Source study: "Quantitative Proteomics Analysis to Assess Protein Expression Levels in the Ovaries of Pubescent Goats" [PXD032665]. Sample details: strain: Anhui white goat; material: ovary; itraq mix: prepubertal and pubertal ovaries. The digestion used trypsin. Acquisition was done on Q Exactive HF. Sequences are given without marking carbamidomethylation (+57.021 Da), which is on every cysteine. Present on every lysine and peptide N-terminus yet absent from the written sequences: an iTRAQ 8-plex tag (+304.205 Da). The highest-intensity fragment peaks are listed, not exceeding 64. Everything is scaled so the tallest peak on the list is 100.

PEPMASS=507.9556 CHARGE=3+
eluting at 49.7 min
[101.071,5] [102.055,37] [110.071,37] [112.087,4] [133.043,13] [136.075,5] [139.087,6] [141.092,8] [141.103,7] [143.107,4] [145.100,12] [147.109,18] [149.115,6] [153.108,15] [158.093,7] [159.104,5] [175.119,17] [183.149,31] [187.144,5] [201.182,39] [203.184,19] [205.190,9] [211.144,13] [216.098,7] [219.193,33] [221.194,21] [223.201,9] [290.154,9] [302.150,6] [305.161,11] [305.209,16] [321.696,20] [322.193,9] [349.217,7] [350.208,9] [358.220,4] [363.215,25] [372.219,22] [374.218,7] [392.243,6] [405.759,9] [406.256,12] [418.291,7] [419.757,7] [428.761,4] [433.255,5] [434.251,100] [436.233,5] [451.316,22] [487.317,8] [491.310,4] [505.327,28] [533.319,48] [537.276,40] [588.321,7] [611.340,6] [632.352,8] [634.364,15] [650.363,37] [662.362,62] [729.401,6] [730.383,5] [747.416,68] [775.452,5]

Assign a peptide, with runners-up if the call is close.
EVELPLTNFR
ID confidence: 99%

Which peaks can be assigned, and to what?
[(175.119, "y(1)"), (322.193, "y(2)"), (436.233, "y(3)"), (537.276, "y(4)"), (650.363, "y(5)"), (747.416, "y(6)"), (374.218, "y(6)++"), (434.251, "b(1)"), (533.319, "b(2)"), (662.362, "b(3)"), (775.452, "b(4)"), (158.093, "y(1)-NH3"), (305.161, "y(2)-NH3"), (632.352, "y(5)-H2O"), (729.401, "y(6)-H2O"), (730.383, "y(6)-NH3"), (406.256, "a(1)"), (505.327, "a(2)"), (634.364, "a(3)"), (183.149, "internal LP-CO"), (211.144, "internal LP"), (216.098, "internal TN"), (102.055, "immonium E"), (112.087, "immonium R-NH3")]